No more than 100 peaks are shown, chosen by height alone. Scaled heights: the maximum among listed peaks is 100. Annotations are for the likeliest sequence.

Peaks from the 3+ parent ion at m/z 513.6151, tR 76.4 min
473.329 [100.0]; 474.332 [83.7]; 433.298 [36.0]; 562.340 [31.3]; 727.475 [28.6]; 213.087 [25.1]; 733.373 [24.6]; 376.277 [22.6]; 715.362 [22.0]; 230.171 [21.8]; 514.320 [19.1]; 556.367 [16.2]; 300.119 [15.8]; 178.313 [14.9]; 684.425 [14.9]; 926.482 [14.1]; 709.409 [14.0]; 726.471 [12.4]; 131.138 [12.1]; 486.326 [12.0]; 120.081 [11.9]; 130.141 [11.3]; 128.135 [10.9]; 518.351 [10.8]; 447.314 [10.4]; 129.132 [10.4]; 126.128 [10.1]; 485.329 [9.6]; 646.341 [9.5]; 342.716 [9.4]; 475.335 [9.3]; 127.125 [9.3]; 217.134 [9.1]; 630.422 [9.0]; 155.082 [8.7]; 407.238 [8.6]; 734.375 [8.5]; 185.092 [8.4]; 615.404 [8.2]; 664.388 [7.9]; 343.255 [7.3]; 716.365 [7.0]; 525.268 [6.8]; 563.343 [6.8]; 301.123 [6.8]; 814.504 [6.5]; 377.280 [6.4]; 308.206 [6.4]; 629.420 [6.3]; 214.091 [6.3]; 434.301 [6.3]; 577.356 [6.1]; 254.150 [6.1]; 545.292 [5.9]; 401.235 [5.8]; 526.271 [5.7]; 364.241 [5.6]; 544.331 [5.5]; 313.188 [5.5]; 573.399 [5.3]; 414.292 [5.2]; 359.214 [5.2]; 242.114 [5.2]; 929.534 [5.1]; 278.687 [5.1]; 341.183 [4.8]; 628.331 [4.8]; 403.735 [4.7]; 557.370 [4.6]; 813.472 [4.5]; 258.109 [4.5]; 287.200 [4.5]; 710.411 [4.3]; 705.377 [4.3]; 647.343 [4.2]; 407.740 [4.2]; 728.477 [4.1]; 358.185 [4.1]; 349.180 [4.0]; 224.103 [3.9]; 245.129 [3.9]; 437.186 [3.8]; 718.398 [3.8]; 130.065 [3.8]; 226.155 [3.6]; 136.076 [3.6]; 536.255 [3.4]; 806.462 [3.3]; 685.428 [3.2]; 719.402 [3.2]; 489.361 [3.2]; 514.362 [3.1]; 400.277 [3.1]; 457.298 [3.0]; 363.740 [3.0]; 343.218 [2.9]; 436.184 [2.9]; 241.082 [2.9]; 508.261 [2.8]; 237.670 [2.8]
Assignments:
376.277: y1 +K[+229.1629]
433.298: y2 +G
562.340: y3 +E
709.409: y4 +F
806.462: y5 +P
403.735: y5^2+
359.214: b1 +[+229.1629]-E
545.292: b2 +W
646.341: b3 +T
733.373: b4 +S
544.331: y3-H2O
628.331: b3-H2O
715.362: b4-H2O
705.377: a4
120.081: F immonium
230.171: cleaved tag
126.128: reporter ion
127.125: reporter ion
128.135: reporter ion
129.132: reporter ion
130.141: reporter ion
131.138: reporter ion
377.280: y1 M+1
434.301: y2 M+1
563.343: y3 M+1
647.343: b3 M+1
710.411: y4 M+1
716.365: b4-H2O M+1
734.375: b4 M+1
Leading candidate: [+229.1629]-EWTSPFEGK[+229.1629], probability 0.99
Chemical formula: C66[13C]8H109N13[15N]2O20
Error: +3.4 ppm
Explained intensity: 33%
Precursor neutral mass: 1537.823 Da
Order not shown by the fragments: none

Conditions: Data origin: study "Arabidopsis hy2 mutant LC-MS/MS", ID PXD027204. Material from Arabidopsis thaliana was analysed. Proteins were digested with trypsin. Mass spectrometer Orbitrap Fusion Lumos, fragmentation HCD.